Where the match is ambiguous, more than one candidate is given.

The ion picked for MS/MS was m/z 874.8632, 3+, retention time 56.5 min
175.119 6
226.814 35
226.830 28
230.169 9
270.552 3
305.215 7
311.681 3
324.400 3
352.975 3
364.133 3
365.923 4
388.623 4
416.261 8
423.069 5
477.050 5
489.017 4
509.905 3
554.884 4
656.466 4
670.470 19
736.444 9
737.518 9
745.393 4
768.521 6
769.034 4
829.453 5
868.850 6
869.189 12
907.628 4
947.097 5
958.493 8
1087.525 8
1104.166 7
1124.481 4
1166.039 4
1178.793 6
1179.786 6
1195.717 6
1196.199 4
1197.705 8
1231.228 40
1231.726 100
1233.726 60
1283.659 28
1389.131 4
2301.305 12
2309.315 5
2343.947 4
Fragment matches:
m/z 175.119: y1 +R
m/z 416.261: y3 +IQ
m/z 829.453: y7
m/z 958.493: y8 +E
m/z 1087.525: y9 +E
m/z 1283.659: y11 +PV
m/z 737.518: b1 +(tmtpro)-K(tmtpro)
m/z 907.628: b3 +VA
m/z 670.470: b4++ +K(tmtpro)
m/z 768.521: b6++ +PV
m/z 947.097: b9++ +EEV
m/z 1104.166: b12++ +NAE
m/z 868.850: precursor-H2O+++
m/z 869.189: precursor-NH3+++
m/z 305.215: whole tag
Interpretation: (tmtpro)-K(tmtpro)VAK(tmtpro)PVEEVNAEIQR
Probability: 0.99
Other candidates: none close
Modifications: a TMTpro tag on the N-terminus, a TMTpro tag on K1 and a TMTpro tag on K4
Chemical formula: C98[13C]21H203N25[15N]6O33
Order not fixed by the main ion series: V2-A3, P5-V6, N10-E12, I13-Q14

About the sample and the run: Peptides were generated by digestion with trypsin. The mass spectrometer used for acquisition was Orbitrap Fusion Lumos.